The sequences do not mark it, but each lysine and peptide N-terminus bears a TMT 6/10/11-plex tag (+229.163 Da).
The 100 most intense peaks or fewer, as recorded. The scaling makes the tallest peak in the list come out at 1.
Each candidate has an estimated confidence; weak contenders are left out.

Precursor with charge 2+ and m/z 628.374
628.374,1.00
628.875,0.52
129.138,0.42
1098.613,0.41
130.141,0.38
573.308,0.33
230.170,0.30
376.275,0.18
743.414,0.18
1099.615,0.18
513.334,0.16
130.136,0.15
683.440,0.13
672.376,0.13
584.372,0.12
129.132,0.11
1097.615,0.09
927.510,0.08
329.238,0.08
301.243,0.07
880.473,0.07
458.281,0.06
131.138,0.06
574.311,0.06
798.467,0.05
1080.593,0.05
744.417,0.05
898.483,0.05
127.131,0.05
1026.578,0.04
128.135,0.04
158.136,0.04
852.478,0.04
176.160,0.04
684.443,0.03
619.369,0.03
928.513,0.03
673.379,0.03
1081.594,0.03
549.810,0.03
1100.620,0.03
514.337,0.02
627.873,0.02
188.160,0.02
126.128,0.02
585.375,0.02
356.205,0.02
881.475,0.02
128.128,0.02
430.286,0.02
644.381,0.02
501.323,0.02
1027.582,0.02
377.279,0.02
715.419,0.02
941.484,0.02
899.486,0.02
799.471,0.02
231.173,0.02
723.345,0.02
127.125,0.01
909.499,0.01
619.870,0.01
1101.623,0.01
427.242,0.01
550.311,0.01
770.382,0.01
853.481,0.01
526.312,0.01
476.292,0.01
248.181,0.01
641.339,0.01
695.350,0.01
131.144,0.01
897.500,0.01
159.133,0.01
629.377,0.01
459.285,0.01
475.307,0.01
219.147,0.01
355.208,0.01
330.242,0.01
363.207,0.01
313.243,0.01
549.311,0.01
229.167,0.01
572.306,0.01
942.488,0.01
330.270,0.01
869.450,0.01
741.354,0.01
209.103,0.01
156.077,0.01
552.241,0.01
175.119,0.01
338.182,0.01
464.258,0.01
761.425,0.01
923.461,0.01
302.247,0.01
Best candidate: VEDVAHK - high, 99%
PTMs: only the fixed ones; Protein: GH20802p (Dmel\CG2233, Q9W3L4); Residues: 384-390; Taxon: Drosophila melanogaster; Precursor neutral mass: 1254.733 Da
Peak assignments: tag reporter = 126.128 | tag reporter = 127.125 | tag reporter = 127.131 | tag reporter = 128.128 | tag reporter = 128.135 | tag reporter = 129.132 | tag reporter = 129.138 | tag reporter = 130.136 | tag reporter = 130.141 | tag reporter = 131.138 | tag reporter = 131.144 | internal AH = 209.103 | cleaved tag = 230.170 | cleaved tag 13C = 231.173 | a1 = 301.243 | a1 13C = 302.247 | b1 = 329.238 | b1 13C = 330.242 | y1 = 376.275 | y1 13C = 377.279 | a2 = 430.286 | b2 = 458.281 | b2 13C = 459.285 | y6^2+ = 464.258 | y2 = 513.334 | y2 13C = 514.337 | b3 = 573.308 | b3 13C = 574.311 | y3 = 584.372 | y3 13C = 585.375 | p-18^2+ = 619.369 | p-18^2+ 13C = 619.870 | p^2+ = 628.374 | p^2+ 13C = 628.875 | p^2+ 13C2 = 629.377 | a4 = 644.381 | b4 = 672.376 | b4 13C = 673.379 | y4 = 683.440 | y4 13C = 684.443 | a5 = 715.419 | b5 = 743.414 | b5 13C = 744.417 | y5 = 798.467 | y5 13C = 799.471 | a6 = 852.478 | a6 13C = 853.481 | b6 = 880.473 | b6 13C = 881.475 | y6-18 = 909.499 | y6 = 927.510 | y6 13C = 928.513

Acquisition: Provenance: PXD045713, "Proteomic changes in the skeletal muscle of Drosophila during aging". Source organism: Drosophila melanogaster. Experimental condition: run type: fraction series; strain: w1118; material: thorax (skeletal muscle), male; mixed conditions: age 1 week and 8 weeks; fraction: 10. Proteins were digested with trypsin. Instrument: Orbitrap Fusion, HCD.